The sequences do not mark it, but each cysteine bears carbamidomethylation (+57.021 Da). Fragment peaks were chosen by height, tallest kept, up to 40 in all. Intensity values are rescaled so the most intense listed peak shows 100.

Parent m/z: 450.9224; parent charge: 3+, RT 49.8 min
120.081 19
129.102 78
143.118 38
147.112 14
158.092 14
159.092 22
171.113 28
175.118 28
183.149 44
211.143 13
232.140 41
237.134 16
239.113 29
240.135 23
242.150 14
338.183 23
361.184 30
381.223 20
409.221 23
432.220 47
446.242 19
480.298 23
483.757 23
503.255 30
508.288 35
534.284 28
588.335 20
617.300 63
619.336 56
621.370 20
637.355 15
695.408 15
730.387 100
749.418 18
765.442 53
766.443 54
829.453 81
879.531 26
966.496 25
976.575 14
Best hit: LGITHVLNAAEGR
Match confidence: 99%
Modified residues: none
Calculated mass: 1349.7415 Da
Precursor mass error: +2.8 ppm
Intensity explained: 56%
Source protein: Dual specificity protein phosphatase 3 (Dusp3, Q9D7X3)
Position in protein: 54-66
Protein's organism: Mus musculus
Precursor neutral mass: 1349.745 Da
Assignments: a2 = 143.118, y1-NH3 = 158.092, b2 = 171.113, y1 = 175.118, y2 = 232.140, int HV = 237.134, int TH = 239.113, int THV = 338.183, y3 = 361.184, int GITH = 409.221, y4 = 432.220, y9++ = 483.757, y5 = 503.255, y10++ = 534.284, y6 = 617.300, y12++ = 619.336, b6 = 621.370, y7 = 730.387, y8 = 829.453

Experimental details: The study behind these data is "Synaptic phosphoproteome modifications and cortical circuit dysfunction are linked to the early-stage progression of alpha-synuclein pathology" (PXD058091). Organism of origin: Mus musculus. Protease used: trypsin. Note that the data were acquired on Orbitrap Fusion Lumos with HCD fragmentation.